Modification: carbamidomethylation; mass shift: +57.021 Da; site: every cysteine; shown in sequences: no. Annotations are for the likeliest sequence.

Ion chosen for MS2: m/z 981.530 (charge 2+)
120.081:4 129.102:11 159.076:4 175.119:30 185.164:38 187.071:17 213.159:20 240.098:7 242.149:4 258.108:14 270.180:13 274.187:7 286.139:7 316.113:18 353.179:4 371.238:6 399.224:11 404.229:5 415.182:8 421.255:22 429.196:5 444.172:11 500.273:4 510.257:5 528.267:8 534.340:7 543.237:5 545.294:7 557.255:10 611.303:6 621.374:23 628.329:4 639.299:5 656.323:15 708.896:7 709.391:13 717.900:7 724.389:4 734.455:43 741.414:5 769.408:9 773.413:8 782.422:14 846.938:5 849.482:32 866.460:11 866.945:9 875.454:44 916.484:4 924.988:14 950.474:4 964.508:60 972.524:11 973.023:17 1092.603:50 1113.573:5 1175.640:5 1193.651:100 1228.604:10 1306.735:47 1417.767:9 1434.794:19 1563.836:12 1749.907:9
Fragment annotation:
ion	m/z
y1+	175.119
y2+	274.187
y3+	421.255
y4+	534.340
y5+	621.374
y6+	734.455
y7+	849.482
y8+	964.508
y9+	1092.603
y10+	1193.651
y11+	1306.735
y12+	1434.794
y12++	717.900
y13+	1563.836
y13++	782.422
y14++	846.938
y15+	1749.907
y15++	875.454
y16++	924.988
b2+	213.159
b3+	270.180
b4+	399.224
b5+	528.267
b6+	656.323
b7+	769.408
b10+	1113.573
b11+	1228.604
y3-NH3+	404.229
y10-H2O+	1175.640
y12-NH3+	1417.767
y12-H2O++	708.896
y12-NH3++	709.391
y13-H2O++	773.413
y15-NH3++	866.945
b5-H2O+	510.257
b6-NH3+	639.299
a2+	185.164
a5+	500.273
a6+	628.329
a7+	741.414
prec-H2O++	972.524
prec-NH3++	973.023
int. GE-CO	159.076
int. GE	187.071
int. EQ-H2O	240.098
int. QL	242.149
int. EQ	258.108
int. VGE	286.139
int. GEE	316.113
int. VGEE	415.182
int. GEEQ	444.172
imm F	120.081
Leading candidate: LVGEEQLTKDDISIFVR (confidence 99%)
Chemical formula: C87H144N22O29; Calculated mass: 1961.0470 Da; Share of listed intensity explained: 92%; Bonds covered: 16 of 16; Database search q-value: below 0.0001

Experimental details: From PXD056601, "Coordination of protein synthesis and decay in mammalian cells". Sample organism: Mus musculus. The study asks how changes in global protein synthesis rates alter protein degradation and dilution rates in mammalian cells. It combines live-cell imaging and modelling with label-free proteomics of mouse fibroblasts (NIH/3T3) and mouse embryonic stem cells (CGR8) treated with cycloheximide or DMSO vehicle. Digested with trypsin. These are HCD spectra acquired on Orbitrap Exploris 480.